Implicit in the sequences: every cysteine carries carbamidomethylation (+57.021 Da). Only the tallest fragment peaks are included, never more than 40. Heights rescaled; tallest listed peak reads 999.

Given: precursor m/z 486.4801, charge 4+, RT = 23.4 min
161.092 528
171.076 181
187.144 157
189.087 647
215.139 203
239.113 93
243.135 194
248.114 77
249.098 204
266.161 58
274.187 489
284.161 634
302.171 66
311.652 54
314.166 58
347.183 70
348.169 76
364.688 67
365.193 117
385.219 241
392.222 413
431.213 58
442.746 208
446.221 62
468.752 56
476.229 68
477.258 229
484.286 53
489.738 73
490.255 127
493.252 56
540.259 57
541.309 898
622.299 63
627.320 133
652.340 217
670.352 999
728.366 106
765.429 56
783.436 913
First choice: QHVQEQNTSYTHTDVR 99%
Formula: C80H123N27O30; Specificity: one end was not made by the enzyme; Residues the ladder does not order: Q1-V3, Q6-N7, T13-D14, V15-R16
Explained peaks: b2-H2O+ = 248.114, b2-NH3+ = 249.098, y2+ = 274.187, b5++ = 311.652, y5++ = 314.166, b3-H2O+ = 347.183, b3-NH3+ = 348.169, y6++ = 364.688, b3+ = 365.193, y7++ = 446.221, b4-NH3+ = 476.229, y8++ = 489.738, y4+ = 490.255, b4+ = 493.252, y9++ = 540.259, b5+ = 622.299, y5+ = 627.320, y6+ = 728.366

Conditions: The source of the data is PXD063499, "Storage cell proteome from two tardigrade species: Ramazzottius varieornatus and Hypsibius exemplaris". Species in the dataset: Ramazzottius varieornatus and Hypsibius exemplaris. Two tardigrade species with different desiccation tolerance were compared by proteomics of their isolated storage cells, aiming to identify protein differences that could explain the tolerance disparity. Storage cells were isolated from starved adult animals of each species. The proteins underwent trypsin digestion. The instrument in this experiment was Orbitrap Exploris 480; ions were fragmented by HCD.